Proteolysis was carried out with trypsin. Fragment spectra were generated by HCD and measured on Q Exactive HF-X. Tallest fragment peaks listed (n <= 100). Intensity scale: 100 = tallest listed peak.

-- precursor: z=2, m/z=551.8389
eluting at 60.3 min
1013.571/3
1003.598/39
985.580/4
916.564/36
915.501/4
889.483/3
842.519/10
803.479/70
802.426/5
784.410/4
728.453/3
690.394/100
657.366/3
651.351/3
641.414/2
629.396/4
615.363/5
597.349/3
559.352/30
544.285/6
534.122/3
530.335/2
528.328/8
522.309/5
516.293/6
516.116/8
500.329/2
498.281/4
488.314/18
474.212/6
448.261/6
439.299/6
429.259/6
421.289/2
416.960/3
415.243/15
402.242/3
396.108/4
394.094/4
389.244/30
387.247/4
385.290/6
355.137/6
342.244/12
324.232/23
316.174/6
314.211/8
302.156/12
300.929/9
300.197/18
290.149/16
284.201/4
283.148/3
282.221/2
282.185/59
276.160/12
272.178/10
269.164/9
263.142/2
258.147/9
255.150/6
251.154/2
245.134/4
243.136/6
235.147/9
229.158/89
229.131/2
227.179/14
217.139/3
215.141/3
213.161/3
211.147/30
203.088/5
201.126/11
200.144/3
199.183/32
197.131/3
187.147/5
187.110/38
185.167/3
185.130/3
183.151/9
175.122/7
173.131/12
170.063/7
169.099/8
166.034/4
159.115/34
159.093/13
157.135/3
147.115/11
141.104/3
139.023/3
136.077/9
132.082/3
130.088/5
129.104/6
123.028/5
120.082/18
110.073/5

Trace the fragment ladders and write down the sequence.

Precursor neutral mass is 1101.663 Da (m/z 551.8389, charge state 2+).

y series, read from the C-terminus, beginning at water plus a proton (19.018):
y1 147.115: +128.097 = K
y2 276.160: +129.045 = E
y3 389.244: +113.084 = L/I
y4 488.314: +99.070 = V
y5 559.352: +71.038 = A
y6 690.394: +131.042 = M
y7 803.479: +113.085 = L/I
y8 916.564: +113.085 = L/I
y9 1003.598: +87.034 = S
Remainder from the last y ion to MH+: 99.07 = V

Beginning at a proton (1.007), read the b ions from the N-terminus:
b2 187.110: +186.103 = a mass that would fit S + V
b3 300.197: +113.087 = L/I
b(n) 615.363: +315.166 = a gap (residues unknown)

The spectrum is assigned to VSLIMAVLEK, calculated mass 1101.647 Da. The steps do not tell L from I, so the letters chosen there are not shown by the ladders.

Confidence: 99%
Explained peaks: {"147.115": "y(1)", "276.160": "y(2)", "389.244": "y(3)", "488.314": "y(4)", "559.352": "y(5)", "690.394": "y(6)", "803.479": "y(7)", "402.242": "y(7) 2+", "916.564": "y(8)", "1003.598": "y(9)", "187.110": "b(2)", "300.197": "b(3)", "615.363": "b(6)", "129.104": "y(1)-H2O", "130.088": "y(1)-NH3", "258.147": "y(2)-H2O", "985.580": "y(9)-H2O", "169.099": "b(2)-H2O", "282.185": "b(3)-H2O", "597.349": "b(6)-H2O", "159.115": "a(2)", "173.131": "int SL-CO", "185.167": "int VL-CO", "199.183": "int LI-CO", "201.126": "int SL", "203.088": "int MA", "213.161": "int VL", "215.141": "int LE-CO", "217.139": "int IM-CO", "227.179": "int LI", "243.136": "int LE", "245.134": "int IM", "284.201": "int AVL", "302.156": "int MAV", "314.211": "int SLI", "316.174": "int IMA", "415.243": "int IMAV", "429.259": "int LIMA"}